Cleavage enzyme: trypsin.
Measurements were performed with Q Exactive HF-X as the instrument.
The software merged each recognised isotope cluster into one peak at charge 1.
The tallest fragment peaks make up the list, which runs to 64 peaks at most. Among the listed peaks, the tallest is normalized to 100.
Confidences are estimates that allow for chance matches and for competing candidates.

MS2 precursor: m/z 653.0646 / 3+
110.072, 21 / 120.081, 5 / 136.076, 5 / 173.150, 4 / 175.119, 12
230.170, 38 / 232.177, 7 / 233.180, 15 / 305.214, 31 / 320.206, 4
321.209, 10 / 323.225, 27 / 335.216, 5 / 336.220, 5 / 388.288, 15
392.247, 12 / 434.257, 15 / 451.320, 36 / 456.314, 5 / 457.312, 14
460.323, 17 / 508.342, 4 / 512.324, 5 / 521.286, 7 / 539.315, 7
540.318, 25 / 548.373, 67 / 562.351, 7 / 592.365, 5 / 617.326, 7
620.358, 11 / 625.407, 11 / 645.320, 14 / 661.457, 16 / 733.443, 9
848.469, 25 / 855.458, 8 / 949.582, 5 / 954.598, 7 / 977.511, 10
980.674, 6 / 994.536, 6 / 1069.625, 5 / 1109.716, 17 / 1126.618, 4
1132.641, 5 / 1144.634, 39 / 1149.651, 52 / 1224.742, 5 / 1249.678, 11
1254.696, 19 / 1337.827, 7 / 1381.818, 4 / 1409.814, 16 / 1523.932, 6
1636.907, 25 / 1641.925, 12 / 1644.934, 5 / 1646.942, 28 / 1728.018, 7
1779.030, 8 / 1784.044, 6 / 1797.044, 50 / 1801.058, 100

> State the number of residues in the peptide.
9 residues in total.

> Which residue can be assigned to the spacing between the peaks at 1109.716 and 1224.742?
Difference 115.026, in line with aspartate (D) (residue mass 115.027).

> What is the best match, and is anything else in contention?
1. (tmtpro)-ESVLDEK(tmtpro)PK(tmtpro)	high, 99%

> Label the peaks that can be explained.
305.21 is intact tag; 434.26 is b1; 451.32 is y1; 521.29 is b2; 548.37 is y2; 592.37 is a3; 620.36 is b3; 733.44 is b4; 848.47 is b5; 977.51 is b6; 980.67 is y3; 1109.72 is y4; 1224.74 is y5; 1337.83 is y6; 1381.82 is a7; 1409.81 is b7; 1523.93 is y8

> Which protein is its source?
RNA helicase aquarius (LOC103048704, A0A9F2WDH5), residues 285 to 293.

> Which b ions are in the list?
b1, b2, b3, b4, b5, b6 and b7.

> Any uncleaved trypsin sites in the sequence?
Count: 0.